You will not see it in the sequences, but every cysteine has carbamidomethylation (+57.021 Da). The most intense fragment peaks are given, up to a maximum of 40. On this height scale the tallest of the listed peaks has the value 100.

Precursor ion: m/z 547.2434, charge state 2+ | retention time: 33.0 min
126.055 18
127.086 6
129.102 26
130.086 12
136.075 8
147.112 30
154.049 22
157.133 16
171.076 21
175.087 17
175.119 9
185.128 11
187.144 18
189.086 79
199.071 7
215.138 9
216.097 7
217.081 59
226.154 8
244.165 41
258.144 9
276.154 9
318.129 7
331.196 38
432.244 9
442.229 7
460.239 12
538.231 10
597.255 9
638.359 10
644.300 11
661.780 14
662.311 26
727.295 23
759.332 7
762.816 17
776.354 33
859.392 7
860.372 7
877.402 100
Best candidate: SETNW[+15.9949]ESPK
Confidence: probable, 90%
Elemental formula: C46H68N12O19; Share of listed intensity explained: 68%; Protein: Protein LYRIC (Mtdh, Q80WJ7); Residues: 559-567; Organism: Mus musculus
Assigned peaks: y7 (877.40) | a2 (189.09) | b2 (217.08) | y2 (244.17) | y3 (331.20) | y6 (776.35) | y1 (147.11) | y5 (662.31) | y1-H2O (129.10) | y4 (460.24) | y1-NH3 (130.09) | y5-H2O (644.30) | precursor-H2O^2+ (538.23) | y2-H2O (226.15) | y7-NH3 (860.37) | int. TN (216.10) | y4-H2O (442.23) | y7-H2O (859.39) | b3 (318.13) | y6-NH3 (759.33) | b2-H2O (199.07)

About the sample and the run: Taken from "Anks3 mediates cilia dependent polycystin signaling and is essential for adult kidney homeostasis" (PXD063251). Sample: Mus musculus. Anti-Anks3 immunoprecipitation with Protein G magnetic beads; SDS-PAGE, 75 kDa band excised, in-gel reduction, alkylation and trypsin digestion; nanoACQUITY C18 nanoLC, Orbitrap HCD MS/MS, label-free quantitation, triplicate injections. Digestion enzyme: trypsin. Run on Q Exactive Plus.